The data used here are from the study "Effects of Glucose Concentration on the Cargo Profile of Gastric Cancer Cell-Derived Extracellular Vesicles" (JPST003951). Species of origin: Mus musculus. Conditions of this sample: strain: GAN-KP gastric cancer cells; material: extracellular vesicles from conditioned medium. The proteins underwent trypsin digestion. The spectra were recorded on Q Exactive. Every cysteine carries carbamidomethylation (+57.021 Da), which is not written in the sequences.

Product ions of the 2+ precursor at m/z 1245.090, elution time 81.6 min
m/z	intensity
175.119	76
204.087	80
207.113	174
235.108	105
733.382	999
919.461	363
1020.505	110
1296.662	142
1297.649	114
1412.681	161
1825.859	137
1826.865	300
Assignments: 175.119 y1 +R; 733.382 y5; 919.461 y6 +W; 1020.505 y7 +T; 1296.662 y9 +YL; 1825.859 y14; 235.108 b2 +SF; 207.113 a2
Best candidate: SFLGGDSPSMVDYLTWPWFQR, probability 0.90
Modifications: none; Chemical formula: C117H161N27O32S; Explained intensity: 76%; Cleavages seen: 7 of 20; Protein match: Glutathione S-transferase omega-1 (Gsto1, O09131); Precursor neutral mass: 2488.165 Da